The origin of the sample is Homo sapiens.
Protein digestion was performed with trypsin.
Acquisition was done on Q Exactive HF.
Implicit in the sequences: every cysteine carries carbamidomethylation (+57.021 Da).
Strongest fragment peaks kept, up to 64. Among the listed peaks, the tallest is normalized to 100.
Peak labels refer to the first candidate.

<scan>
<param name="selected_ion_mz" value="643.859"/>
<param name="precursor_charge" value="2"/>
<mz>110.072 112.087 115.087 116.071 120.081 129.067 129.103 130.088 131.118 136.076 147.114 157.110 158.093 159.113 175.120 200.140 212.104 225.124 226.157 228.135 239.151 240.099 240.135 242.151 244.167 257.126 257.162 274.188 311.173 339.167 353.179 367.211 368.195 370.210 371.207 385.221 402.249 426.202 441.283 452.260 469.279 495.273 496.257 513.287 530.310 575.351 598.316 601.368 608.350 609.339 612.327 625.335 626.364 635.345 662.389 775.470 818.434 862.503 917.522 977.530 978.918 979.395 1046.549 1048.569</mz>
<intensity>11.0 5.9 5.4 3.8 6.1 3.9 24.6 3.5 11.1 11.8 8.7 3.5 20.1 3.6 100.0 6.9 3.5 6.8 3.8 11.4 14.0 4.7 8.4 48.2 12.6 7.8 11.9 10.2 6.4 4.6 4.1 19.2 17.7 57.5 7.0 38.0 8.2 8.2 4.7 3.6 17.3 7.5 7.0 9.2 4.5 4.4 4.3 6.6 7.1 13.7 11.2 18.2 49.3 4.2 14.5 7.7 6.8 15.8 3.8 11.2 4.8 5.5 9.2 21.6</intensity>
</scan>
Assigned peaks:
  175.120 y1
  575.351 y5
  662.389 y6
  775.470 y7
  862.503 y8
  257.162 b2
  625.335 b6
  157.110 y1-H2O
  158.093 y1-NH3
  239.151 b2-H2O
  240.135 b2-NH3
  311.173 b3-NH3
  635.345 parent-NH3^2
  112.087 Imm-R-NH3
Putative IDs: {"QKAD(-h2o)SLSSLVTR": 0.75, "QKADS(-h2o)LSSLVTR": 0.05, "another sequence or form": 0.20}
The site of the modification is ambiguous.
Protein: Laminin subunit gamma-2 (LAMC2, Q13753); Location: 876-887; Measured neutral mass: 1285.703 Da